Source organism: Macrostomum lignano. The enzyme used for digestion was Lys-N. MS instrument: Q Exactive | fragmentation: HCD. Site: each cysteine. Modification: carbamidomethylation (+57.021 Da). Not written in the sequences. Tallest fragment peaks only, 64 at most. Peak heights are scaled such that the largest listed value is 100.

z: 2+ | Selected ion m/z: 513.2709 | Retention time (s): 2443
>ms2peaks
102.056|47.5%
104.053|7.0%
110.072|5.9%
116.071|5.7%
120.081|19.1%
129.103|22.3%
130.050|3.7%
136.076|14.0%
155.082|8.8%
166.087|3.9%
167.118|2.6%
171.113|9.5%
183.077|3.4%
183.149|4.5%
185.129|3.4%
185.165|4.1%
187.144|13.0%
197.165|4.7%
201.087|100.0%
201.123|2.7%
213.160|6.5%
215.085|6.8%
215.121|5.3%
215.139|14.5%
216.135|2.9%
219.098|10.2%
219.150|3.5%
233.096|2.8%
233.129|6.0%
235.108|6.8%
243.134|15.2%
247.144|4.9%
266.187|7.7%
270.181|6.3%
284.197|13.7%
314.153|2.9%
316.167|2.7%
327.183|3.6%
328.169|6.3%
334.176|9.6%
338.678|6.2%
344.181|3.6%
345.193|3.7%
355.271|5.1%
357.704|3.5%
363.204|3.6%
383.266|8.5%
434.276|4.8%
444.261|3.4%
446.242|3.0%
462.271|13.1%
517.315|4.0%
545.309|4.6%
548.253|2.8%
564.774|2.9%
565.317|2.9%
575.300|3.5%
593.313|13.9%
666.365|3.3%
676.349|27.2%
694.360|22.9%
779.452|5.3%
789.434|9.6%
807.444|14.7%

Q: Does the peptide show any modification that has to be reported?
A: Modifications to report: none.

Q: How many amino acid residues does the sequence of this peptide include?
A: Residues: 9.

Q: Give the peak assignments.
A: 102.06 (immonium E); 104.05 (immonium M); 120.08 (immonium F); 187.14 (internal TL-CO); 201.09 (y2-H2O); 215.09 (internal MT-H2O); 215.14 (internal TL); 216.14 (b2); 219.10 (y2); 219.15 (internal FV-CO); 233.10 (internal MT); 235.11 (internal SF); 243.13 (internal LE); 247.14 (internal FV); 316.17 (internal SFV-H2O); 334.18 (internal SFV); 338.68 (b6-H2O^2+); 344.18 (internal TLE); 345.19 (b3-H2O); 363.20 (b3); 434.28 (a4); 444.26 (b4-H2O); 462.27 (b4); 565.32 (a5); 575.30 (b5-H2O); 593.31 (b5); 666.37 (a6); 676.35 (b6-H2O); 694.36 (b6); 779.45 (a7); 789.43 (b7-H2O); 807.44 (b7)

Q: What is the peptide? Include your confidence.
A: KSFVMTLEA (confidence 0.99)